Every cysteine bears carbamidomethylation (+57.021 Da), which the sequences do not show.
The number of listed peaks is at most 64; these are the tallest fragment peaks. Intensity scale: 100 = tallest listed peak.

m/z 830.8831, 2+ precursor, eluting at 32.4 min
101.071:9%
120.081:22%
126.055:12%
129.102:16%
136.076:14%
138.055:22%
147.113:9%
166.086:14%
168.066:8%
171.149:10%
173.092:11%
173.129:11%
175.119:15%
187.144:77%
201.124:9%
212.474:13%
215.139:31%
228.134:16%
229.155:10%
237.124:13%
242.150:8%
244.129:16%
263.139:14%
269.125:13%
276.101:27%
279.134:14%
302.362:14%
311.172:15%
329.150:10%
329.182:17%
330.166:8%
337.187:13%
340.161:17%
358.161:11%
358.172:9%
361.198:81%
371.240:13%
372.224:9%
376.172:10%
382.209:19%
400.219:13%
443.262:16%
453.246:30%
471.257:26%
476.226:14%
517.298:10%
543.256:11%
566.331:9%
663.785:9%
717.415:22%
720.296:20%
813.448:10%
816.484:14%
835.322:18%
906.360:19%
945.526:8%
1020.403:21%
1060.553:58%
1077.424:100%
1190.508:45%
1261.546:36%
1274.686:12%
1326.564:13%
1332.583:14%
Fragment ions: 173.09 int TA; 175.12 y_1; 187.14 int IT-CO; 215.14 int IT; 228.13 b_3; 242.15 int ALG; 244.13 int TAA; 311.17 b_4-H2O; 329.18 b_4; 361.20 y_2; 372.22 a_5; 382.21 b_5-H2O; 400.22 b_5; 443.26 a_6; 453.25 b_6-H2O; 471.26 b_6; 476.23 y_3; 566.33 b_7-H2O; 720.30 y_5; 835.32 y_6; 906.36 y_7; 1020.40 y_8; 1077.42 y_9; 1190.51 y_10; 1261.55 y_11; 1332.58 y_12
Putative peptide: GGITAALGNADEDDWR
How sure: 99%
PTMs: none
Elemental formula: C69H105N21O27
Monoisotopic mass: 1659.7489 Da
Error: +1.7 ppm
Matched intensity: 57%
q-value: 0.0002
Protein: Succinate dehydrogenase flavoprotein subunit (sdhA, A0AAN5KTJ4)
Specificity: one end was not made by the enzyme

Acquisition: The sample originates from Legionella pneumophila. Proteolytic enzyme: trypsin. The spectra come from Q Exactive, and fragmentation was by HCD.